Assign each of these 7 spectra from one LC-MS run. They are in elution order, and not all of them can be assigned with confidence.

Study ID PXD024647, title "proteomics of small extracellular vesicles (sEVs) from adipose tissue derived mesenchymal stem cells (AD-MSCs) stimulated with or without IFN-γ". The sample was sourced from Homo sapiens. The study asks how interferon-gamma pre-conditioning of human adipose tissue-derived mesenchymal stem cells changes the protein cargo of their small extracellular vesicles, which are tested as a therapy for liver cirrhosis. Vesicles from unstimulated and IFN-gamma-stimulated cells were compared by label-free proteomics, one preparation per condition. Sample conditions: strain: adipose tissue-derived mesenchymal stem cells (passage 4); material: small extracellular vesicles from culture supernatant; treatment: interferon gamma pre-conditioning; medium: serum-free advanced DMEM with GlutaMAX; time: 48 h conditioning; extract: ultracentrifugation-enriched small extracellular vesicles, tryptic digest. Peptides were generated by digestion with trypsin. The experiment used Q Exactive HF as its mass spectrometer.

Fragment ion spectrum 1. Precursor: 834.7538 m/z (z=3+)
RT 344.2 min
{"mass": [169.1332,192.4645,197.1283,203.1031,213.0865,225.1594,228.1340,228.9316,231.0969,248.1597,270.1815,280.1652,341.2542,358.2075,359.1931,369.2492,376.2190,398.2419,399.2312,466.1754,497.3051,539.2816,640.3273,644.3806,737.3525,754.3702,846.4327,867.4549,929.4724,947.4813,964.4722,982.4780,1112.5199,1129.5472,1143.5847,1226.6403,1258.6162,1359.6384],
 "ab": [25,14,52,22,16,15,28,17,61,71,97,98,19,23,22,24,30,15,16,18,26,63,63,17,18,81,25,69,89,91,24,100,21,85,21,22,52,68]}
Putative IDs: {"VGLVQFSDTPVTEFS[+27.9949]LNTYQTK": "90%"}
Modified residues: formylation on S15 | Organism: Homo sapiens
Explained peaks:
| m/z | ion |
|---|---|
| 982.48 | y_8 |
| 270.18 | b_3 |
| 947.48 | b_9 |
| 929.47 | b_9-H2O |
| 1129.55 | y_9 |
| 754.37 | y_6 |
| 248.16 | y_2 |
| 867.45 | y_7 |
| 1359.64 | y_11 |
| 640.33 | y_5 |
| 539.28 | y_4 |
| 231.10 | internal-TE |
| 197.13 | internal-PV |
| 376.22 | y_3 |
| 228.13 | internal-VQ |
| 497.31 | b_5 |
| 169.13 | internal-PV-CO |
| 846.43 | b_8 |
| 964.47 | y_8-H2O |
| 369.25 | b_4 |
| 358.21 | y_3-H2O |
| 203.10 | internal-TE-CO |
| 359.19 | y_3-NH3 |
| 1226.64 | b_12-H2O |
| 1112.52 | y_9-NH3 |
| 341.25 | a_4 |
| 737.35 | y_6-NH3 |
| 644.38 | b_6 |
| 213.09 | internal-TE-H2O |
| 398.24 | internal-GLVQ |

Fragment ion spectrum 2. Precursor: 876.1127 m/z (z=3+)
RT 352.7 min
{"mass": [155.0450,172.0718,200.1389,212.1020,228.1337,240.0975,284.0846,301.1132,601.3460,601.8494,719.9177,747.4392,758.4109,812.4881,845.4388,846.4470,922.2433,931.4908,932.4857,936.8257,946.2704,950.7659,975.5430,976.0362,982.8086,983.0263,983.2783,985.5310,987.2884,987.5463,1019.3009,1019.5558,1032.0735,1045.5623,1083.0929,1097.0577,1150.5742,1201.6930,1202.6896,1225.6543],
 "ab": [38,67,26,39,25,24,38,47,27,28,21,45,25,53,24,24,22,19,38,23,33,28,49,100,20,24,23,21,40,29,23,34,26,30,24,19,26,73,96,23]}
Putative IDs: unknown

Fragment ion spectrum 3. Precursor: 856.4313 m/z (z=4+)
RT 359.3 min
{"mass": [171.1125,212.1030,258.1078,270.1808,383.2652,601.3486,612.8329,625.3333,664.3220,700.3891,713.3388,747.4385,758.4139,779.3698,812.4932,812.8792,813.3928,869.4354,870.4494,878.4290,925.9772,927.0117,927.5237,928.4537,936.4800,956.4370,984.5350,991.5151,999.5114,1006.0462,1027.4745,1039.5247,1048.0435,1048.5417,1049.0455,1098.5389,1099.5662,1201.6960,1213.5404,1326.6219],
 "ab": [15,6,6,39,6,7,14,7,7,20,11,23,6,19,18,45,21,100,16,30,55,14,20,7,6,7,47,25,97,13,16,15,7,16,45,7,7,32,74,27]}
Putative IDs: {"YPPPAVESDAADIVFLID[-18.0106]SSEGVRPDGFAHIR": "20%", "YPPPAVESDAADIVFLIDSSE[-18.0106]GVRPDGFAHIR": "5%", "YPPPAVESDAADIVFLIDS[-18.0106]SEGVRPDGFAHIR": "5%", "YPPPAVESDAADIVFLIDSS[-18.0106]EGVRPDGFAHIR": "5%"}
Explained peaks, assuming the first:
| m/z | ion |
|---|---|
| 869.44 | y_16++ |
| 999.51 | y_18++ |
| 1213.54 | b_12 |
| 925.98 | y_17++ |
| 1049.05 | y_19++ |
| 1326.62 | b_13 |
| 700.39 | y_6 |
| 1027.47 | b_10 |
| 171.11 | internal-AV |
| 612.83 | y_11++ |
| 956.44 | b_9 |
| 625.33 | b_6 |
| 258.11 | internal-DAA |

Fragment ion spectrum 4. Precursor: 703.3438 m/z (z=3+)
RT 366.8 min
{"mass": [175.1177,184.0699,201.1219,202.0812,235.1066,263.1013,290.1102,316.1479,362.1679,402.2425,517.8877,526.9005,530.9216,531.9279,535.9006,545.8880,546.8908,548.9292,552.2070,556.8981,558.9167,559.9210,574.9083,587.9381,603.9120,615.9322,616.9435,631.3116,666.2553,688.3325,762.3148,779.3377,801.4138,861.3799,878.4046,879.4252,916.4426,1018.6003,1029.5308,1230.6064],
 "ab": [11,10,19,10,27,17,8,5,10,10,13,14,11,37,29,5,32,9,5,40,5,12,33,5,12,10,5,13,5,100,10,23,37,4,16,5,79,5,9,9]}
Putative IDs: no peptide assigned

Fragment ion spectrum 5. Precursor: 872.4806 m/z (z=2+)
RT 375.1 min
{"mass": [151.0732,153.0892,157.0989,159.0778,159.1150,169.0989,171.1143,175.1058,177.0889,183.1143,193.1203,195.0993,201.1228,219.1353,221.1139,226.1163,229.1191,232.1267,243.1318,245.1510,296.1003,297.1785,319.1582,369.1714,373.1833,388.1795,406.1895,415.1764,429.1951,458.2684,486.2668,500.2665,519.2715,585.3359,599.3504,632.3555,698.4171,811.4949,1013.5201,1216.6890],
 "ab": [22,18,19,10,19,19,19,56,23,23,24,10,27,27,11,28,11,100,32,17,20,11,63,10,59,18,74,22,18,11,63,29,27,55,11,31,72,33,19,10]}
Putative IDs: no peptide assigned

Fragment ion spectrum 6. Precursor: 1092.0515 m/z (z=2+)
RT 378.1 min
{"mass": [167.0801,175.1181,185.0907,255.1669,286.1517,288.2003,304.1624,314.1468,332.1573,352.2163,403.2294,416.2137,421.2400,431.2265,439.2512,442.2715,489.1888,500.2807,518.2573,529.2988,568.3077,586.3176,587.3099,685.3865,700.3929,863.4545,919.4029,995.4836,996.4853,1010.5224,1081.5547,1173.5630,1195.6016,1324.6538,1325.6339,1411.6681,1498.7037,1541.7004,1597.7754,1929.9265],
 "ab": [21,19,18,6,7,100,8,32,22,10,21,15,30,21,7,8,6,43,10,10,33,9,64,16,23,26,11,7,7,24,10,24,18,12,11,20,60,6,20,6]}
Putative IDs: {"[+27.9949]-LLPSFVSSENAFYLSPDIR": "85%"}
Modified residues: formylation on the N-terminus | Organism: Homo sapiens
Explained peaks:
| m/z | ion |
|---|---|
| 288.20 | y_2 |
| 587.31 | y_5 |
| 1498.70 | y_13 |
| 500.28 | y_4 |
| 568.31 | b_5-H2O |
| 314.15 | internal-PSF-H2O |
| 421.24 | b_4-H2O |
| 863.45 | y_7 |
| 1173.56 | b_11 |
| 1010.52 | y_8 |
| 700.39 | y_6 |
| 332.16 | internal-PSF |
| 431.23 | internal-PSFV |
| 403.23 | y_3 |
| 167.08 | internal-PS-H2O |
| 1597.78 | y_14 |
| 1411.67 | y_12 |
| 175.12 | y_1 |
| 1195.60 | y_10 |
| 185.09 | internal-PS |
| 685.39 | b_6 |
| 1324.65 | y_11 |
| 1081.55 | y_9 |
| 518.26 | internal-PSFVS |
| 352.22 | b_3 |
| 586.32 | b_5 |
| 439.25 | b_4 |
| 255.17 | b_2 |

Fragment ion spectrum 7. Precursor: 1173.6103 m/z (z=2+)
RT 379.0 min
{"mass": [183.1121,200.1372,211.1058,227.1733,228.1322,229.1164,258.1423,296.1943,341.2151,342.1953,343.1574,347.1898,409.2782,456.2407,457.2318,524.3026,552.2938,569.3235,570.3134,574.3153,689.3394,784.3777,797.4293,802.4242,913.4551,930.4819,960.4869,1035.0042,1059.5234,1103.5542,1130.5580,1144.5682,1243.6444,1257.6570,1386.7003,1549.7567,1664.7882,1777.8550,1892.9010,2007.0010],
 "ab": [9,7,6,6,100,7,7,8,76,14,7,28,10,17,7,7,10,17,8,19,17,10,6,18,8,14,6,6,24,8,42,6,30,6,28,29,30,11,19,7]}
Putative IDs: {"LNLLDLDYE[+14.0157]LAEQLDNIAEK": "90%"}
Modified residues: methylation on E9 | Organism: Homo sapiens
Explained peaks:
| m/z | ion |
|---|---|
| 228.13 | b_2 |
| 341.22 | b_3 |
| 1130.56 | y_10 |
| 1243.64 | y_11 |
| 1664.79 | y_14 |
| 1549.76 | y_13 |
| 1386.70 | y_12 |
| 347.19 | y_3 |
| 1059.52 | y_9 |
| 1892.90 | y_16 |
| 574.32 | y_5 |
| 802.42 | y_7 |
| 569.32 | b_5 |
| 689.34 | y_6 |
| 456.24 | internal-NLLD |
| 930.48 | y_8 |
| 552.29 | b_5-NH3 |
| 913.46 | y_8-NH3 |
| 1103.55 | b_9 |
| 200.14 | a_2 |
| 258.14 | y_2-H2O |
| 229.12 | internal-LD |
| 343.16 | internal-LDN |
| 227.17 | internal-LL |
| 797.43 | b_7 |
| 211.11 | b_2-NH3 |